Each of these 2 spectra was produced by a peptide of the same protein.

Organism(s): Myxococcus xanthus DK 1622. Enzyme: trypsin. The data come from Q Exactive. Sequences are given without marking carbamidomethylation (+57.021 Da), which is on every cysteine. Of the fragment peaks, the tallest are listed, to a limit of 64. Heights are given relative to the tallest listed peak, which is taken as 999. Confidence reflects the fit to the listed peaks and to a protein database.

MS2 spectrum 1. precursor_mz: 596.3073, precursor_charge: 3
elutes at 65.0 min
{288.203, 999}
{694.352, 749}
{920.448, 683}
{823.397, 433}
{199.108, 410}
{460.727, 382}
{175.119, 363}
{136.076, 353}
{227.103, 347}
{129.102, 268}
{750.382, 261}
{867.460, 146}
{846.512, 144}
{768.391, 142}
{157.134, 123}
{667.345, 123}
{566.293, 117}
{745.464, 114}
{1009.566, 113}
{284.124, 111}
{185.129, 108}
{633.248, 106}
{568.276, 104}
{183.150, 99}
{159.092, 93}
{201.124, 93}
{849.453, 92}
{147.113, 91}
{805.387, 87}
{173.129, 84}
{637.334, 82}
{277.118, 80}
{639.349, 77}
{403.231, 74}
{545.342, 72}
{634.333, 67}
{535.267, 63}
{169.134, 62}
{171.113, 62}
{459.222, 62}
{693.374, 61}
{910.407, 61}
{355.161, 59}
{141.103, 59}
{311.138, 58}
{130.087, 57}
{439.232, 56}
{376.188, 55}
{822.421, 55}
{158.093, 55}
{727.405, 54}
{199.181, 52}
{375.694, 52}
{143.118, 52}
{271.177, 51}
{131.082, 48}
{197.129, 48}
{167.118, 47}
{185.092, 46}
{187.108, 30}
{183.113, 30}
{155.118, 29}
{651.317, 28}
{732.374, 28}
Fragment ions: y1 175.119; y2 288.203; y3 403.231; y4 566.293; y5 637.334; y6 694.352; y7 823.397; y8 920.448; y8^2 460.727; b3 439.232; b4 568.276; b5 667.345; b6 768.391; b7 867.460; y1-NH3 158.093; y2-NH3 271.177; y7-H2O 805.387; b6-H2O 750.382; b6-H2O^2 375.694; b6-NH3^2 376.188; b7-H2O 849.453; a5 639.349; internal VP-CO 169.134; internal VT-CO 173.129; internal VT-H2O 183.113; internal VP 197.129; internal PE-CO 199.108; internal VT 201.124; internal PE 227.103; internal FE 277.118; internal PEG 284.124; internal YF 311.138; internal PEGA 355.161; internal PEGAYN(+0.98) 633.248; imm(Y) 136.076
Rank 1: KYFEVTVPEGAYN(+0.98)LR
How sure: confident, 99%

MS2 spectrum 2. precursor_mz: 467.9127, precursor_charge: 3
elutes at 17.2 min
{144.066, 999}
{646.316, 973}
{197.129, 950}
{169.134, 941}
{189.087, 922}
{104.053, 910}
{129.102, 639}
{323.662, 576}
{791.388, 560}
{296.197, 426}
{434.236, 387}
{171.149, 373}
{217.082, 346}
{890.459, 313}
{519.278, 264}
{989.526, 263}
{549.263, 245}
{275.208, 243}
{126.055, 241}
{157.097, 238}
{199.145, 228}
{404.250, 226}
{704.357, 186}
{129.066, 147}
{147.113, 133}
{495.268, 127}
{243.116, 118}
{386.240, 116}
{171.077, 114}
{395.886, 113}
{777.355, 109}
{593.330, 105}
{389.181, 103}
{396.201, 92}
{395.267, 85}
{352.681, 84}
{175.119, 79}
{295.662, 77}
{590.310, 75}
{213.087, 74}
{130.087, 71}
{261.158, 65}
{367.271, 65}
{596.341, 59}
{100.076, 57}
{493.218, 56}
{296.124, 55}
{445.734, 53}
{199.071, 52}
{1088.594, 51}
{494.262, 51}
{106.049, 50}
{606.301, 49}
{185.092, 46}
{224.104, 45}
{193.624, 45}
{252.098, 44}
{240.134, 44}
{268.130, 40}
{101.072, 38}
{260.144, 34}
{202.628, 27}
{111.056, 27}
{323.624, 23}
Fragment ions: y1 147.113; y2 275.208; y3 404.250; y3^2 202.628; y4 519.278; y4^2 260.144; y5 590.310; y5^2 295.662; y7 704.357; y7^2 352.681; y8 791.388; y8^2 396.201; y9 890.459; y9^2 445.734; y10 989.526; y10^2 495.268; y11 1088.594; y12^2 593.330; y12^3 395.886; b2 217.082; y1-H2O 129.102; y1-NH3 130.087; y3-H2O 386.240; y3-H2O^2 193.624; b2-H2O 199.071; b3-H2O 296.124; b5-H2O 494.262; a2 189.087; internal PVV 296.197; internal PVVV 395.267
Rank 1: DTPVVVSGGAN(+0.98)EKK
How sure: confident, 99%

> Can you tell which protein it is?
Matrix-associated zinc metalloprotease FibA (fibA, Q1CZD2).

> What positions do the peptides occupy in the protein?
DTPVVVSGGANEKK (533-546), KYFEVTVPEGAYNLR (546-560).

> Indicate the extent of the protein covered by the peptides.
Of 744 residues, they cover 28 (4%).